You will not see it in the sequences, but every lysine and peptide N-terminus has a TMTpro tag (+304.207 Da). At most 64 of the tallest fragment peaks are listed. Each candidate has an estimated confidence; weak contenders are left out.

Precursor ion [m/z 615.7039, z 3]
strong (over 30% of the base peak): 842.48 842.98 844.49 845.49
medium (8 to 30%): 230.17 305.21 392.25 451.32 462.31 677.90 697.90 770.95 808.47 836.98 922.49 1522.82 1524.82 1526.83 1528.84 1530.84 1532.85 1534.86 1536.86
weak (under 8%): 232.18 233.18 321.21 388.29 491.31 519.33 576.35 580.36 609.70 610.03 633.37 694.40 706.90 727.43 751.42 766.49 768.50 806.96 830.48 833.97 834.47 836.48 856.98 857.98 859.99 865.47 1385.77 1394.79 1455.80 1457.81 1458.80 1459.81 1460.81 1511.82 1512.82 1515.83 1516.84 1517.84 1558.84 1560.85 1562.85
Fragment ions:
* 305.21 = whole tag
* 392.25 = b1
* 451.32 = y1
* 462.31 = b3^2+
* 491.31 = b2
* 519.33 = b5^2+
* 576.35 = b7^2+
* 580.36 = y2
* 609.70 = precursor-18^3+
* 610.03 = precursor-17^3+
* 633.37 = b8^2+
* 677.90 = y8^2+
* 694.40 = y3
* 697.90 = b9^2+
* 727.43 = y9^2+
* 751.42 = y4
* 865.47 = y6
* 922.49 = y7
* 1394.79 = b9
Rank 1: SVKGGGGNEK
Posterior probability: 0.99
Chemical formula: C61[13C]21H140N16[15N]6O24 | Calculated monoisotopic mass: 1844.0937 Da | Bonds covered: 9 of 9 | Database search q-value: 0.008 | Source protein: Probable ATP-dependent RNA helicase DDX46 (DDX46, Q7L014) | Location: 246-255 | Measured neutral mass: 1844.090 Da | Order taken from the database: none

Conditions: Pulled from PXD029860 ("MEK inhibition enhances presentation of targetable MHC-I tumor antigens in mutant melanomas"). The sample comes from Homo sapiens. MHC-I peptide immunoprecipitation from melanoma cell lines treated with MEK inhibitors (binimetinib or trametinib), multiplexed quantitative LC-MS/MS on Orbitrap Q Exactive HF-X or Orbitrap Exploris 480. Digestion: trypsin. Fragmentation: HCD; instrument: Orbitrap Exploris 480.